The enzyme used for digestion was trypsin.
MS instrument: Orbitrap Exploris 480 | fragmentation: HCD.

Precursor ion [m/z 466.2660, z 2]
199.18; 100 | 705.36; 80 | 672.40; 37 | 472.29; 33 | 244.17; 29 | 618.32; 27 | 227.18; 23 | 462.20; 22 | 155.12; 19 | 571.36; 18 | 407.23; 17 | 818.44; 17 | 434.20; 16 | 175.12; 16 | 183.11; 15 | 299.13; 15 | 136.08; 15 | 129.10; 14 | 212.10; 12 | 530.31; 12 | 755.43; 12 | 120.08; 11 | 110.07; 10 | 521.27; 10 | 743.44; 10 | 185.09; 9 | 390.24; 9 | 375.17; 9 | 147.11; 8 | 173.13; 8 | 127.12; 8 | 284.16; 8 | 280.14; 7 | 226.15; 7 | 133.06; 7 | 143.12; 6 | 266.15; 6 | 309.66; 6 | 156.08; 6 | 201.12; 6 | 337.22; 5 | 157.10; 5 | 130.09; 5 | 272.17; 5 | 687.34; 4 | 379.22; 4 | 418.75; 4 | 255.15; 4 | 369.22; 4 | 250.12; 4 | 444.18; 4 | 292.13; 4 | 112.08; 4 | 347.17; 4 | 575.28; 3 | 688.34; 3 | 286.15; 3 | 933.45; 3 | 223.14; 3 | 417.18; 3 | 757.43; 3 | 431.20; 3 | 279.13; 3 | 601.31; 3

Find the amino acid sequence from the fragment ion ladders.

A neutral mass of 930.517 Da follows from the precursor at m/z 466.2660 with charge 2+.

y ladder, read from the C-terminal end, beginning with water plus a proton (19.018):
y1 147.11: +128.09 = K
y2 244.17: +97.06 = P
y3 407.23: +163.06 = Y
y4 521.27: +114.04 = N
y5 618.32: +97.05 = P
y6 705.36: +87.04 = S
y7 818.44: +113.08 = L/I
Last y -> MH+ (whole peptide): 113.08 = L/I

The matched peptide reads IISPNYPK and has a calculated mass of 930.517 Da. Caveat: nothing in these steps tells L from I.

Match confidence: 99%
Annotated peaks: 199.18 is a2; 705.36 is y6; 244.17 is y2; 618.32 is y5; 227.18 is b2; 462.20 is int(SPNY); 407.23 is y3; 818.44 is y7; 183.11 is int(IS-H2O); 299.13 is int(SPN); 136.08 is immonium Y; 129.10 is y1-H2O; 212.10 is int(PN); 521.27 is y4; 185.09 is int(SP); 375.17 is int(PNY); 147.11 is y1; 173.13 is int(IS-CO); 226.15 is y2-H2O; 309.66 is y5^2+; 201.12 is int(IS); 157.10 is int(SP-CO); 130.09 is y1-NH3; 687.34 is y6-H2O